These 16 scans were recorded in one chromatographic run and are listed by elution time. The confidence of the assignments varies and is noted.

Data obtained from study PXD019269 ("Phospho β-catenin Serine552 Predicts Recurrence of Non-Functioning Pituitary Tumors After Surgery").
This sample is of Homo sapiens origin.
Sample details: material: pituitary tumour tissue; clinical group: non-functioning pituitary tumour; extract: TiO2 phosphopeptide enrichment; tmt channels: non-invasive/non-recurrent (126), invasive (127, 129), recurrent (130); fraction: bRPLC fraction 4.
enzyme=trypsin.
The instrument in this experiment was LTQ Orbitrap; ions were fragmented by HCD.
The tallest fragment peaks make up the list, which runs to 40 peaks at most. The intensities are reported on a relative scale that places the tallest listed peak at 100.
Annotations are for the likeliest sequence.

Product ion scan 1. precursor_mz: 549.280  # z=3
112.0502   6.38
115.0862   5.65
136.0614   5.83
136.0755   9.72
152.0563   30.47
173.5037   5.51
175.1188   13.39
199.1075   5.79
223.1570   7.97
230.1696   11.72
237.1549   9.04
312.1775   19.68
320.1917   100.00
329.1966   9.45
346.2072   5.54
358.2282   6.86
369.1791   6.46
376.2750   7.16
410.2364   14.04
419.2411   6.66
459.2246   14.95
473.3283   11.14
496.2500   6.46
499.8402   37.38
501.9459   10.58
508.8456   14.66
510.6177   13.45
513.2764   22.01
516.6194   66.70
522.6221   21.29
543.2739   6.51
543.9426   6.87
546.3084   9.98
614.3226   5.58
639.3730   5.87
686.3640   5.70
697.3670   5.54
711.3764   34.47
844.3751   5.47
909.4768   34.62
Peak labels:
| m/z | ion |
|---|---|
| 175.1188 | y1+ |
| 199.1075 | PT internal |
| 230.1696 | intact tag |
| 237.1549 | b2++ |
| 320.1917 | b4-H3PO4++ |
| 369.1791 | b4++ |
| 419.2411 | b6-H3PO4++ |
| 459.2246 | b6-H2O++ |
| 496.2500 | y5-NH3+ |
| 513.2764 | y5+ |
| 516.6194 | prec-H3PO4+++ |
| 543.2739 | prec-H2O+++ |
| 614.3226 | y6+ |
| 639.3730 | b4-H3PO4+ |
| 711.3764 | y7+ |
| 909.4768 | y9+ |
Proposed peptides:
- [+229.1629]-RSPS[+79.9663]PTPTPGPSR, 0.95
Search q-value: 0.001

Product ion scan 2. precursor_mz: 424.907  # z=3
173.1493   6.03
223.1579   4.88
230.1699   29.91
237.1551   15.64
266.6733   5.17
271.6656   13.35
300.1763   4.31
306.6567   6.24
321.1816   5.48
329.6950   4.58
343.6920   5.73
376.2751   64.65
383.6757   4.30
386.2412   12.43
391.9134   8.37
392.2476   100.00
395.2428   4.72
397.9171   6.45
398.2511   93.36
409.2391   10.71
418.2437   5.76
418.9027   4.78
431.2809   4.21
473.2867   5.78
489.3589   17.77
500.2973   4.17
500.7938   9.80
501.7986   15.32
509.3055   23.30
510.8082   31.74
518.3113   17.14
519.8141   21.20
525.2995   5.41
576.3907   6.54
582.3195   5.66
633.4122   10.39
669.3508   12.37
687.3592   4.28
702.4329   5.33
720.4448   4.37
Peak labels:
| m/z | ion |
|---|---|
| 230.1699 | intact tag |
| 237.1551 | b2++ |
| 271.6656 | b3-H3PO4++ |
| 300.1763 | b4-H3PO4++ |
| 343.6920 | b5-H3PO4++ |
| 376.2751 | y1+ |
| 383.6757 | b5-H2O++ |
| 392.2476 | prec-H3PO4+++ |
| 418.9027 | prec-H2O+++ |
| 489.3589 | y2+ |
| 576.3907 | y3+ |
| 633.4122 | y4+ |
| 702.4329 | y5-H3PO4+ |
Proposed peptides:
- [+229.1629]-SRS[+79.9663]GSIK[+229.1629], 0.50
- [+229.1629]-S[+79.9663]RSGSIK[+229.1629], 0.45
The site of the modification is ambiguous.

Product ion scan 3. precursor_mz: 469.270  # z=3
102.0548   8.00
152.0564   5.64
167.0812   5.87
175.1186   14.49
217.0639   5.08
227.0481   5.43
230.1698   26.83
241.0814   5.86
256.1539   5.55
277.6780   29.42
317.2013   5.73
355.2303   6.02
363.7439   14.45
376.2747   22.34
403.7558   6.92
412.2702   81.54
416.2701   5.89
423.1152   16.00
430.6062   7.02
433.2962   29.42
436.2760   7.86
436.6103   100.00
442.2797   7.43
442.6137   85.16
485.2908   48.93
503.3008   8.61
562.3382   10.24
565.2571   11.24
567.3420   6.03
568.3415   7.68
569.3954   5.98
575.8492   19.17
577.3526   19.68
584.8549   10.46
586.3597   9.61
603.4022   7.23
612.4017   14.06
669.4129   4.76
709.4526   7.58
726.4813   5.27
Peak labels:
| m/z | ion |
|---|---|
| 175.1186 | y1+ |
| 230.1698 | intact tag |
| 317.2013 | b1+ |
| 355.2303 | y4-NH3++ |
| 363.7439 | y4++ |
| 403.7558 | y5-NH3++ |
| 412.2702 | y5++ |
| 416.2701 | b2+ |
| 436.6103 | prec-H3PO4+++ |
| 485.2908 | b3-H3PO4+ |
| 565.2571 | b3-H2O+ |
| 612.4017 | y3-NH3+ |
| 709.4526 | y4-NH3+ |
| 726.4813 | y4+ |
Proposed peptides:
- [+229.1629]-SVS[+79.9663]PPPK[+229.1629]R, 0.95

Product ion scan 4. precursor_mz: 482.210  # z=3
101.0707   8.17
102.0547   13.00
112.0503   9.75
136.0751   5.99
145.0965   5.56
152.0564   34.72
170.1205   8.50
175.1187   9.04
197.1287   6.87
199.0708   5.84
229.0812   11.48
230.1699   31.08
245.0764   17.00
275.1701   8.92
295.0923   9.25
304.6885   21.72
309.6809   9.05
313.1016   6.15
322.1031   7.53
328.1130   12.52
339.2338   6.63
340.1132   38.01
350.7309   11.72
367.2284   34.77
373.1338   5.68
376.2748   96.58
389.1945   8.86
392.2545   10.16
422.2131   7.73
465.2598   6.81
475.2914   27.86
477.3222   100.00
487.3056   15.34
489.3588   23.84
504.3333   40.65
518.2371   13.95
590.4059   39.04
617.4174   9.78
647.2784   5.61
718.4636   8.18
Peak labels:
| m/z | ion |
|---|---|
| 102.0547 | E immonium |
| 175.1187 | y1+ |
| 230.1699 | intact tag |
| 275.1701 | b3-H3PO4++ |
| 339.2338 | a1+ |
| 367.2284 | b1+ |
| 389.1945 | y3-CH4SO+ |
| 518.2371 | y4-CH4SO+ |
| 647.2784 | y5-CH4SO+ |
Proposed peptides:
- [+229.1629]-HLS[+79.9663]SEEM[+15.9949]MR, 0.45
- [+229.1629]-HLS[+79.9663]SEEMM[+15.9949]R, 0.40
- another sequence or form, 0.15
The site of the modification is ambiguous.

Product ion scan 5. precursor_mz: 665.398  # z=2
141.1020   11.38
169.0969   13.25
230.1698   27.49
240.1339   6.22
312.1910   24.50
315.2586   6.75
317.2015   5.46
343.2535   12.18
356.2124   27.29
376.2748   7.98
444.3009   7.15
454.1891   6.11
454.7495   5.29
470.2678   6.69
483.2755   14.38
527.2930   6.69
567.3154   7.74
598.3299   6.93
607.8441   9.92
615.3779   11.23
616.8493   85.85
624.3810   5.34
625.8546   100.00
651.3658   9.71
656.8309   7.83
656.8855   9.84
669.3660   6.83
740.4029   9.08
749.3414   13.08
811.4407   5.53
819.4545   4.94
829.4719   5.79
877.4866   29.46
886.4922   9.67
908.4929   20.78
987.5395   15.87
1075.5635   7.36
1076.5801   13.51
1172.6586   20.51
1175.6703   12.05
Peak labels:
| m/z | ion |
|---|---|
| 230.1698 | intact tag |
| 315.2586 | a1+ |
| 343.2535 | b1+ |
| 376.2748 | y1+ |
| 444.3009 | b2+ |
| 656.8855 | prec-NH3++ |
| 829.4719 | y5+ |
| 886.4922 | y6+ |
| 987.5395 | y7+ |
Proposed peptides:
- [+229.1629]-LTGPNNQK[+229.1629], 0.90
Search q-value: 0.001

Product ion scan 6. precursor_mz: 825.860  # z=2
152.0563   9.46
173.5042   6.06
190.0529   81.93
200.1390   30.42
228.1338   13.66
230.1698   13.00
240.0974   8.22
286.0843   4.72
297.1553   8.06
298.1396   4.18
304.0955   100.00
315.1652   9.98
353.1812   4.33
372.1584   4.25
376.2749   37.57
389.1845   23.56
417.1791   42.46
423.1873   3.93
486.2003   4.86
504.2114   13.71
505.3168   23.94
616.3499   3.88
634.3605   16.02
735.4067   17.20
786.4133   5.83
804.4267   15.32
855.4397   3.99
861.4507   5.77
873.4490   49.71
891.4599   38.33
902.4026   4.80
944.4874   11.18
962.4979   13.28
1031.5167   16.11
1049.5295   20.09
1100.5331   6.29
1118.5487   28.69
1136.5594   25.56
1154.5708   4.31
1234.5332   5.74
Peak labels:
| m/z | ion |
|---|---|
| 190.0529 | b1+ |
| 200.1390 | NL-CO internal |
| 228.1338 | NL internal |
| 230.1698 | intact tag |
| 240.0974 | b2-CH4SO+ |
| 286.0843 | b2-H2O+ |
| 297.1553 | NLS-H2O internal |
| 304.0955 | b2+ |
| 315.1652 | NLS internal |
| 353.1812 | b3-CH4SO+ |
| 376.2749 | y1+ |
| 389.1845 | a3+ |
| 417.1791 | b3+ |
| 486.2003 | b4-H2O+ |
| 504.2114 | b4+ |
| 505.3168 | y2+ |
| 616.3499 | y3-H2O+ |
| 634.3605 | y3+ |
| 735.4067 | y4+ |
| 804.4267 | y5-H3PO4+ |
| 891.4599 | y6-H3PO4+ |
| 902.4026 | y5+ |
| 962.4979 | y7-H3PO4+ |
| 1049.5295 | y8-H3PO4+ |
| 1136.5594 | y9-H3PO4+ |
| 1234.5332 | y9+ |
Proposed peptides:
- [+42.0106]-M[+15.9949]NLSSASS[+79.9663]TEEK[+229.1629], 0.98
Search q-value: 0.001

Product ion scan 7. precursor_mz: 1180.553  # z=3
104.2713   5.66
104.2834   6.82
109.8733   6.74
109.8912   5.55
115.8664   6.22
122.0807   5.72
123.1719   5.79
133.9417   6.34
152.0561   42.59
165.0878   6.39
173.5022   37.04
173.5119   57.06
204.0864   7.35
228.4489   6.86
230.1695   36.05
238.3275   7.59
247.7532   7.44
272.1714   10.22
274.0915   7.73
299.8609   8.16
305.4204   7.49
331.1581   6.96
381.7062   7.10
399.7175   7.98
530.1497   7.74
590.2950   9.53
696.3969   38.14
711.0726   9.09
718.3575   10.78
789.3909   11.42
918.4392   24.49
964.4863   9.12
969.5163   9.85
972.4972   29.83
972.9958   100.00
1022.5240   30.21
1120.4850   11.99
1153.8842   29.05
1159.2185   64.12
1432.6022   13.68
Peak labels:
| m/z | ion |
|---|---|
| 230.1695 | intact tag |
| 590.2950 | b4+ |
| 696.3969 | y9++ |
| 718.3575 | b5+ |
| 789.3909 | b6+ |
| 918.4392 | b7+ |
| 964.4863 | y14-NH3++ |
| 972.9958 | y14++ |
| 1022.5240 | y15++ |
| 1120.4850 | b9+ |
| 1159.2185 | prec-CH4SO+++ |
| 1432.6022 | b12-CH4SO+ |
Proposed peptides:
- [+229.1629]-GSSEQAESDNM[+15.9949]DVPPEDDSK[+229.1629]EGAGEQK[+229.1629], 0.90
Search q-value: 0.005

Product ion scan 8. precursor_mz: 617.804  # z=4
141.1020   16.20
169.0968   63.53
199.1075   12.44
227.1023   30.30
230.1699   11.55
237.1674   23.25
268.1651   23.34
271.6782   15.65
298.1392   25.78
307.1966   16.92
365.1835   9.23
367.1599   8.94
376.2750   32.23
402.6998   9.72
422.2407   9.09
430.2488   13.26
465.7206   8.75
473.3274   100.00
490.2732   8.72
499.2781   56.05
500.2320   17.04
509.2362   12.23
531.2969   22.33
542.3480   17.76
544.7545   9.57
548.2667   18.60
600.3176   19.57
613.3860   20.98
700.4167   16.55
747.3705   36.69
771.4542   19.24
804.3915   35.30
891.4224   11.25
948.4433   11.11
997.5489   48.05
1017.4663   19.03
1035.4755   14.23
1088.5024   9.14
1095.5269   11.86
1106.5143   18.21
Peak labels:
| m/z | ion |
|---|---|
| 141.1020 | AP-CO internal |
| 169.0968 | AP internal |
| 199.1075 | PE-CO internal |
| 227.1023 | PE internal |
| 230.1699 | intact tag |
| 237.1674 | y2++ |
| 268.1651 | PAV internal |
| 271.6782 | y3-H3PO4++ |
| 298.1392 | PEA internal |
| 307.1966 | y4-H3PO4++ |
| 376.2750 | y1+ |
| 430.2488 | b2+ |
| 473.3274 | y2+ |
| 499.2781 | y8-H3PO4++ |
| 531.2969 | b3+ |
| 542.3480 | y3-H3PO4+ |
| 548.2667 | y8++ |
| 600.3176 | b4-H2O+ |
| 613.3860 | y4-H3PO4+ |
| 700.4167 | y5-H3PO4+ |
| 747.3705 | b5+ |
| 771.4542 | y6-H3PO4+ |
| 804.3915 | b6+ |
| 891.4224 | b7+ |
| 948.4433 | b8+ |
| 997.5489 | y8-H3PO4+ |
| 1017.4663 | b9-H2O+ |
| 1035.4755 | b9+ |
| 1088.5024 | b10-H2O+ |
| 1095.5269 | y8+ |
| 1106.5143 | b10+ |
Proposed peptides:
- [+229.1629]-AETSEGSGSAPAVPEASAS[+79.9663]PK[+229.1629], 0.99
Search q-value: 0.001

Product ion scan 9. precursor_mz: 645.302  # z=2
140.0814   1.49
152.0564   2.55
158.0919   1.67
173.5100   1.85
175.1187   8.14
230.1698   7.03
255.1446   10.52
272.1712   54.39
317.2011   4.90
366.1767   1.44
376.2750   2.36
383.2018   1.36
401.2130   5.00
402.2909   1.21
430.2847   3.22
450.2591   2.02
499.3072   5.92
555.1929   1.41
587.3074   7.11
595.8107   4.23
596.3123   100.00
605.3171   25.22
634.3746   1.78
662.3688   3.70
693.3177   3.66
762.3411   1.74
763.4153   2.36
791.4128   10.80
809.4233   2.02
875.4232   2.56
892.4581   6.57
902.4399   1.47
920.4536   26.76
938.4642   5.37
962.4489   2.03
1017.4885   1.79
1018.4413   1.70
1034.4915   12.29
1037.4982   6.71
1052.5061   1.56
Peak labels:
| m/z | ion |
|---|---|
| 158.0919 | y1-NH3+ |
| 175.1187 | y1+ |
| 230.1698 | intact tag |
| 255.1446 | y2-NH3+ |
| 272.1712 | y2+ |
| 317.2011 | b1+ |
| 383.2018 | y3-H2O+ |
| 401.2130 | y3+ |
| 402.2909 | a2+ |
| 430.2847 | b2+ |
| 499.3072 | b3-H3PO4+ |
| 596.3123 | prec-H3PO4++ |
| 662.3688 | b4-H3PO4+ |
| 693.3177 | y5+ |
| 762.3411 | y6-H3PO4+ |
| 791.4128 | b5-H3PO4+ |
| 875.4232 | y7-H3PO4+ |
| 920.4536 | b6-H3PO4+ |
Proposed peptides:
- [+229.1629]-SLS[+79.9663]YEEPR, 0.99

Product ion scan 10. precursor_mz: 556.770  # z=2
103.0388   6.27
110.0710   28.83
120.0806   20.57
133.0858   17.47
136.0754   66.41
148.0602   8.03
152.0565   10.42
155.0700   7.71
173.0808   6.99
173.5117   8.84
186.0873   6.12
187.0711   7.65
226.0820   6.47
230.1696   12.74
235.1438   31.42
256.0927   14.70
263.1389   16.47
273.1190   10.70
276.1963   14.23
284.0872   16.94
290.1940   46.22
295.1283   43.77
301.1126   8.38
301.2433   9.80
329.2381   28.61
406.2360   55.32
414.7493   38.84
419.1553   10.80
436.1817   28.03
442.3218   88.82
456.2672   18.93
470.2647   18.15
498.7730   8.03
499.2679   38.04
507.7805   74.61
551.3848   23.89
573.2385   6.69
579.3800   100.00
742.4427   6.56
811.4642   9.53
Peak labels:
| m/z | ion |
|---|---|
| 110.0710 | H immonium |
| 136.0754 | Y immonium |
| 186.0873 | y2-H2O+ |
| 187.0711 | y2-NH3+ |
| 230.1696 | intact tag |
| 273.1190 | y3-H3PO4+ |
| 301.2433 | a1+ |
| 329.2381 | b1+ |
| 406.2360 | b5-H3PO4++ |
| 436.1817 | y4-H3PO4+ |
| 442.3218 | b2+ |
| 470.2647 | b6-H3PO4++ |
| 507.7805 | prec-H3PO4++ |
| 551.3848 | a3+ |
| 573.2385 | y5-H3PO4+ |
| 579.3800 | b3+ |
| 742.4427 | b4+ |
| 811.4642 | b5-H3PO4+ |
Proposed peptides:
- [+229.1629]-VLHYS[+79.9663]QG, 0.99
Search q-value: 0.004

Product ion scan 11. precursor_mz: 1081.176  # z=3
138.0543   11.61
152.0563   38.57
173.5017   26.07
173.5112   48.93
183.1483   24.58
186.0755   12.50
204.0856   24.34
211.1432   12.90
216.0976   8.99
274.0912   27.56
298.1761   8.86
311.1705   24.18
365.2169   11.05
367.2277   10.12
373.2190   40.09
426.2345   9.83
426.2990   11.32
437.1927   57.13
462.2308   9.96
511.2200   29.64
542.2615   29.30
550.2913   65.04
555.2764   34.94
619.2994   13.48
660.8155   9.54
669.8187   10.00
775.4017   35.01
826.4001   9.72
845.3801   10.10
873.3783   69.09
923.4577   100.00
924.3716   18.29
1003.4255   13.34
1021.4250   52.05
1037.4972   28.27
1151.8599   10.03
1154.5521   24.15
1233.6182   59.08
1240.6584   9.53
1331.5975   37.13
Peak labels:
| m/z | ion |
|---|---|
| 183.1483 | PL-CO internal |
| 211.1432 | PL internal |
| 216.0976 | SQ internal |
| 298.1761 | PLS internal |
| 311.1705 | PVN internal |
| 367.2277 | b1+ |
| 373.2190 | y3+ |
| 426.2345 | PLSQ internal |
| 437.1927 | b6++ |
| 462.2308 | y9-H3PO4++ |
| 511.2200 | y9++ |
| 542.2615 | b8++ |
| 550.2913 | b4-H3PO4+ |
| 555.2764 | PLSQE internal |
| 619.2994 | b10-H2O++ |
| 669.8187 | b11-H2O++ |
| 775.4017 | b6-H3PO4+ |
| 826.4001 | y8-H3PO4+ |
| 845.3801 | a6+ |
| 873.3783 | b6+ |
| 923.4577 | y9-H3PO4+ |
| 924.3716 | y8+ |
| 1003.4255 | y9-H2O+ |
| 1021.4250 | y9+ |
| 1037.4972 | y10-H3PO4+ |
| 1154.5521 | b9+ |
| 1233.6182 | y12-H3PO4+ |
| 1331.5975 | y12+ |
Proposed peptides:
- [+229.1629]-HGGS[+79.9663]PQPLATTPLSQEPVNPPSEAS[+79.9663]PTR, 0.80
- [+229.1629]-HGGS[+79.9663]PQPLATTPLSQEPVNPPS[+79.9663]EASPTR, 0.10
The site of the modification is ambiguous.

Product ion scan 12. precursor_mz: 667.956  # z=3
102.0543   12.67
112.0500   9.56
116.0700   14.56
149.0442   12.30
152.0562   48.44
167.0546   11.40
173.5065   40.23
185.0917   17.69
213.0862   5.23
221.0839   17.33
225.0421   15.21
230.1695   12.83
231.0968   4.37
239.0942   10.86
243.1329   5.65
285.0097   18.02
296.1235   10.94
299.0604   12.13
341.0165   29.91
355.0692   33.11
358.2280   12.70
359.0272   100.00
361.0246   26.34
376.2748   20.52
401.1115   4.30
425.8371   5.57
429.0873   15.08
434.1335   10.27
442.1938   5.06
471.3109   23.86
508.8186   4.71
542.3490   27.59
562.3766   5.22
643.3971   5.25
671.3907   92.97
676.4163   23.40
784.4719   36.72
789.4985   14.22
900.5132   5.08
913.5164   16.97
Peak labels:
| m/z | ion |
|---|---|
| 102.0543 | E immonium |
| 116.0700 | y1+ |
| 185.0917 | y2-H3PO4+ |
| 230.1695 | intact tag |
| 358.2280 | b1+ |
| 442.1938 | y4-H3PO4+ |
| 471.3109 | b2+ |
| 542.3490 | b3+ |
| 643.3971 | a4+ |
| 671.3907 | b4+ |
| 784.4719 | b5+ |
| 913.5164 | b6+ |
Proposed peptides:
- [+229.1629]-QLAELETEDGM[+15.9949]QES[+79.9663]P, 0.95
- [+229.1629]-QLAELET[+79.9663]EDGM[+15.9949]QESP, 0.05
The site of the modification is ambiguous.

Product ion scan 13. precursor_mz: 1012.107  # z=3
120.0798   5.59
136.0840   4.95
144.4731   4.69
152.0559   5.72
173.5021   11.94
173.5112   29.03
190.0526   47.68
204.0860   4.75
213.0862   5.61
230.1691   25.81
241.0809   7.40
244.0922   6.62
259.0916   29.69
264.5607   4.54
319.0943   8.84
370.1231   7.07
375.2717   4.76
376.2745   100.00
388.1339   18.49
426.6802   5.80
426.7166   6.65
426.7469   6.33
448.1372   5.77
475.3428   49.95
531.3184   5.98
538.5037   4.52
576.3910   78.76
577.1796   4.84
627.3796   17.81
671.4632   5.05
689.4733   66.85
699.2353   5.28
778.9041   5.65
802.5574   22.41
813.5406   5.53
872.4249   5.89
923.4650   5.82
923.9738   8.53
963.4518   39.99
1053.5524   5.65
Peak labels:
| m/z | ion |
|---|---|
| 190.0526 | b1+ |
| 230.1691 | intact tag |
| 241.0809 | EE-H2O internal |
| 244.0922 | EGG internal |
| 259.0916 | EE internal |
| 319.0943 | b2+ |
| 370.1231 | EEE-H2O internal |
| 376.2745 | y1+ |
| 388.1339 | EEE internal |
| 448.1372 | b3+ |
| 475.3428 | y2+ |
| 576.3910 | y3+ |
| 577.1796 | b4+ |
| 671.4632 | y4-H2O+ |
| 689.4733 | y4+ |
| 802.5574 | y5+ |
Proposed peptides:
- [+42.0106]-M[+15.9949]EEEGGS[+79.9663]SGGAAGTSADGGDGGEQLLTVK[+229.1629], 0.40
- [+42.0106]-M[+15.9949]EEEGGSS[+79.9663]GGAAGTSADGGDGGEQLLTVK[+229.1629], 0.30
- [+42.0106]-M[+15.9949]EEEGGSSGGAAGTS[+79.9663]ADGGDGGEQLLTVK[+229.1629], 0.15
- [+42.0106]-M[+15.9949]EEEGGSSGGAAGT[+79.9663]SADGGDGGEQLLTVK[+229.1629], 0.05
The site of the modification is ambiguous.

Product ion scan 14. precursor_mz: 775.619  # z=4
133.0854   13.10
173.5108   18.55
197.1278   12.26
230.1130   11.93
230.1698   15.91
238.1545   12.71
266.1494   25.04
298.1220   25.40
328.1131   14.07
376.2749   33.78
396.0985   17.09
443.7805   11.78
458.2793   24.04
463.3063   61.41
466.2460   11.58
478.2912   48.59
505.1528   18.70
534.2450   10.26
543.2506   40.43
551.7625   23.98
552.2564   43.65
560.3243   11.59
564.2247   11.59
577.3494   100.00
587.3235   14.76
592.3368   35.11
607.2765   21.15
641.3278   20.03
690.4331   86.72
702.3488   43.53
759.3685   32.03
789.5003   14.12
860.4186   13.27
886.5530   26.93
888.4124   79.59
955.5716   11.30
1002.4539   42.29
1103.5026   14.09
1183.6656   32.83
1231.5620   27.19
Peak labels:
| m/z | ion |
|---|---|
| 197.1278 | PV internal |
| 230.1130 | TQ internal |
| 230.1698 | intact tag |
| 376.2749 | y1+ |
| 396.0985 | PMS[+79.9663] internal |
| 443.7805 | y6++ |
| 458.2793 | b2+ |
| 463.3063 | y2+ |
| 478.2912 | y7-H3PO4++ |
| 560.3243 | y3-NH3+ |
| 577.3494 | y3+ |
| 587.3235 | b3+ |
| 592.3368 | y9-H3PO4++ |
| 641.3278 | y9++ |
| 690.4331 | y4+ |
| 702.3488 | b4+ |
| 759.3685 | b5+ |
| 789.5003 | y5+ |
| 860.4186 | a6+ |
| 886.5530 | y6+ |
| 888.4124 | b6+ |
| 955.5716 | y7-H3PO4+ |
| 1002.4539 | b7+ |
| 1103.5026 | b8+ |
| 1183.6656 | y9-H3PO4+ |
| 1231.5620 | b9+ |
Proposed peptides:
- [+229.1629]-IDEDGENTQIEDTEPMS[+79.9663]PVLNSK[+229.1629], 0.99
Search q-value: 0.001

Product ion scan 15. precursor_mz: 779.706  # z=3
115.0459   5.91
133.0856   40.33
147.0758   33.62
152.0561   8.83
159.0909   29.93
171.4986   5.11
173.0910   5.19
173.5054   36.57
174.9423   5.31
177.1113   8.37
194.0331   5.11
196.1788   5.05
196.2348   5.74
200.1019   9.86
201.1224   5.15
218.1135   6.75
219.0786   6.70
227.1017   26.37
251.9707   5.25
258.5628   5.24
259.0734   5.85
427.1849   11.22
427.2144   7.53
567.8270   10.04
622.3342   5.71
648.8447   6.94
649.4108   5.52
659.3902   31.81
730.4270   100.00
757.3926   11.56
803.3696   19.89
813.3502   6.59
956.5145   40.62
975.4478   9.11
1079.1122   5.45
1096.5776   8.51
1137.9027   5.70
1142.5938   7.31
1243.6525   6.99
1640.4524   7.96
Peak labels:
| m/z | ion |
|---|---|
| 147.0758 | y1+ |
| 159.0909 | W immonium |
| 173.0910 | TA internal |
| 200.1019 | y2-H2O+ |
| 218.1135 | y2+ |
| 219.0786 | M[+15.9949]A internal |
| 227.1017 | PE internal |
| 659.3902 | b4+ |
| 730.4270 | b5+ |
| 956.5145 | b7+ |
| 1142.5938 | b8+ |
| 1243.6525 | b9+ |
Proposed peptides:
- [+229.1629]-ISQTAPEWTAQAMEAQM[+15.9949]AQ, 0.45
- [+229.1629]-ISQTAPEWTAQAM[+15.9949]EAQMAQ, 0.45
The site of the modification is ambiguous.

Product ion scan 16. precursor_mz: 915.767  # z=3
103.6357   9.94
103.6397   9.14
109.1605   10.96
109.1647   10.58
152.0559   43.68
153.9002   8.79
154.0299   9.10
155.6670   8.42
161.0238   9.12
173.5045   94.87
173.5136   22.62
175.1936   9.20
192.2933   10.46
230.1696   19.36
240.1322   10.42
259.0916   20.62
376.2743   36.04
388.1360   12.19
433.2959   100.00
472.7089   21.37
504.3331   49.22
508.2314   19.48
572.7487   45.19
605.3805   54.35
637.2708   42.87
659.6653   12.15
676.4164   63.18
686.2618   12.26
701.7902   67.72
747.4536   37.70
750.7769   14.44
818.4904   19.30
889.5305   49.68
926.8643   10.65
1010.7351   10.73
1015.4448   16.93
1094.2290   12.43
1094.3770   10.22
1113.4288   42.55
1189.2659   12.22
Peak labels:
| m/z | ion |
|---|---|
| 230.1696 | intact tag |
| 259.0916 | EE internal |
| 376.2743 | y1+ |
| 388.1360 | EEE internal |
| 433.2959 | y2+ |
| 504.3331 | y3+ |
| 605.3805 | y4+ |
| 676.4164 | y5+ |
| 747.4536 | y6+ |
| 818.4904 | y7+ |
| 889.5305 | y8+ |
| 1015.4448 | b9-H3PO4+ |
| 1113.4288 | b9+ |
Proposed peptides:
- [+229.1629]-GDSEEAS[+79.9663]GAEEEVGTVAAAATAGK[+229.1629], 0.60
- [+229.1629]-GDS[+79.9663]EEASGAEEEVGTVAAAATAGK[+229.1629], 0.30
The site of the modification is ambiguous.